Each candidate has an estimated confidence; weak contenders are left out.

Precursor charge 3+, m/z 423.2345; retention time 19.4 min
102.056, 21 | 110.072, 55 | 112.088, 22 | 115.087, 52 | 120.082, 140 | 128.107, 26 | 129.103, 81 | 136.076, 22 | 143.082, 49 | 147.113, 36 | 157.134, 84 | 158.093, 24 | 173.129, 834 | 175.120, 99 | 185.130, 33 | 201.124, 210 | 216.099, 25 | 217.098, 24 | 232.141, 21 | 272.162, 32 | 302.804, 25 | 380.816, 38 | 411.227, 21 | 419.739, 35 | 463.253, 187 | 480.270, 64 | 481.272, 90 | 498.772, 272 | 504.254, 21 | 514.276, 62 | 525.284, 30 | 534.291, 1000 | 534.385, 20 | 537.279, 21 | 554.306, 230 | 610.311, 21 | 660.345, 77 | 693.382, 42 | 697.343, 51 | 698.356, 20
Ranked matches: {"SLAASQRPPQGR": "secure"}
Modified residues: none
Mass error: +1.9 ppm
Bond coverage: 7 of 11
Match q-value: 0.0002
Precursor neutral mass: 1266.682 Da
Ion assignments: 534.291 -> y10^2+, 173.129 -> a2, 498.772 -> y9^2+, 554.306 -> y5, 201.124 -> b2, 463.253 -> y8^2+, 175.120 -> y1, 157.134 -> int LA-CO, 115.087 -> int AA-CO, 143.082 -> int AA, 693.382 -> y6-NH3, 419.739 -> y7^2+, 185.130 -> int LA, 272.162 -> b3, 525.284 -> y10-H2O^2+, 216.099 -> int SQ, 158.093 -> y1-NH3, 112.088 -> imm. R-NH3, 232.141 -> y2, 411.227 -> y7-NH3^2+, 537.279 -> y5-NH3

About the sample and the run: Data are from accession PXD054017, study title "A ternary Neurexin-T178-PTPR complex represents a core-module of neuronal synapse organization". The study's record names Mus musculus and Rattus norvegicus. Brain or neuron membrane fractions solubilized in CL-91, affinity-purified, run briefly on SDS-PAGE, lanes cut in two sections, in-gel trypsin digest; nanoLC C18, acetic acid/acetonitrile gradient, Orbitrap Elite (CID top10) or Q Exactive HF-X (HCD top25), positive mode. Digested with trypsin. Fragmentation technique: HCD.